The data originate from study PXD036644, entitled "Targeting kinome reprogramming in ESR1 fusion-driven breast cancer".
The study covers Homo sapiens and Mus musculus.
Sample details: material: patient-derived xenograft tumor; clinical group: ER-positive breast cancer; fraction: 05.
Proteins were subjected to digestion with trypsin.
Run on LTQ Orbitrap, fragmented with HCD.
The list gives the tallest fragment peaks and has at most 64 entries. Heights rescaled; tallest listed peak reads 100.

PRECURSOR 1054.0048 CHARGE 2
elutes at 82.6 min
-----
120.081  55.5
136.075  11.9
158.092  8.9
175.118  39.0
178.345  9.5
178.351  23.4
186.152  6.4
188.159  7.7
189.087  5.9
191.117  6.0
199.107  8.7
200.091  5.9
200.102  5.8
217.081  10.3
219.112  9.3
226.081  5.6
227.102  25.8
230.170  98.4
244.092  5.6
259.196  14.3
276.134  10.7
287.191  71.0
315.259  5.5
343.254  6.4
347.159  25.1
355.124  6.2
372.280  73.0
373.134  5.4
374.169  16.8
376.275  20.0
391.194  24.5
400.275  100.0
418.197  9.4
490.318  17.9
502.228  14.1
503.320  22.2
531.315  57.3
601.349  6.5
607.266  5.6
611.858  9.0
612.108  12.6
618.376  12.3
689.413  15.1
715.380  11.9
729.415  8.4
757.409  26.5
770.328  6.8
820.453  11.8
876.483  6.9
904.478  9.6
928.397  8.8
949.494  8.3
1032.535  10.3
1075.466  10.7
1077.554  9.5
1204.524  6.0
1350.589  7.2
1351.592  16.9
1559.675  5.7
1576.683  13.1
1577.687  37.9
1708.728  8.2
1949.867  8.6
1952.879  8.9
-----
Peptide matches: {"(tmt)-GLMPEFQFGTYSESER": "99%"}
Modifications: a TMT 6/10/11-plex tag on the N-terminus
Calculated mass: 2105.9931 Da
Precursor mass error: +0.9 ppm
Share of listed intensity explained: 68%
Bond coverage: 11 of 15
Protein: Lipid scramblase CLPTM1L (CLPTM1L, Q96KA5)
Protein positions: 376-391
Measured neutral mass: 2105.995 Da
Labelled peaks:
- 175.118: y1 +R
- 391.194: y3 +SE
- 607.266: y5 +SE
- 770.328: y6 +Y
- 928.397: y8 +GT
- 1075.466: y9 +F
- 1350.589: y11 +FQ
- 1576.683: y13 +PE
- 287.191: b1 +(tmt)-G
- 400.275: b2 +L
- 531.315: b3 +M
- 757.409: b5 +PE
- 904.478: b6 +F
- 1032.535: b7 +Q
- 158.092: y1-NH3
- 374.169: y3-NH3
- 502.228: y4-H2O
- 259.196: a1
- 372.280: a2
- 503.320: a3
- 729.415: a5
- 876.483: a6
- 189.087: internal SE-CO
- 199.107: internal PE-CO
- 217.081: internal SE
- 227.102: internal PE
- 276.134: internal FQ
- 120.081: F immonium
- 136.075: Y immonium
- 230.170: tag ion